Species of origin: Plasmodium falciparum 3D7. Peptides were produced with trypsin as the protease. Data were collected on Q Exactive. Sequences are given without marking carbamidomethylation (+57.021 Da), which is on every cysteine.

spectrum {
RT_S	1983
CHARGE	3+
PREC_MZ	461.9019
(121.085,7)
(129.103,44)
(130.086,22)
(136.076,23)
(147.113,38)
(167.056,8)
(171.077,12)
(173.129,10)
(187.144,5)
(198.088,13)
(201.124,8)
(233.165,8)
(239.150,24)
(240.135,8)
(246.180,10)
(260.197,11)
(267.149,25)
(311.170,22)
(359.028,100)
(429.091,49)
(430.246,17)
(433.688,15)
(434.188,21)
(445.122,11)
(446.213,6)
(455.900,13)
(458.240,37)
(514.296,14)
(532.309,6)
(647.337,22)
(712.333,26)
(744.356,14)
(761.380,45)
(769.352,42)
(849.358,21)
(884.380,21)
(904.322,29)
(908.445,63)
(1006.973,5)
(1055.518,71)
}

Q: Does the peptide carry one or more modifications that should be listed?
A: No, none.

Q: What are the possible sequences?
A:
1) QSIFFNDEQKK | high, 99%

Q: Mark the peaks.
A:
129.103: y1-H2O
130.086: y1-NH3
147.113: y1
173.129: int. SI-CO
198.088: b2-H2O
201.124: int. SI
311.170: b3-H2O
446.213: y7-NH3(2+)
455.900: prec-H2O(3+)
458.240: b4-H2O
514.296: y4-H2O
532.309: y4
647.337: y5
744.356: y6-NH3
761.380: y6
908.445: y7
1055.518: y8

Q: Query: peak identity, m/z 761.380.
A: For m/z 761.380, the assignment is y6: the last 6 residues (NDEQKK), charge 1+.

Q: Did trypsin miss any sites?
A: n = 1; after K10.

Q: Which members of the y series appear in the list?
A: y1, y4, y5, y6, y7 and y8.

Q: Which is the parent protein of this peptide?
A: Heat shock protein 90, putative (PF3D7_1118200, Q8III6), residues 736 to 746.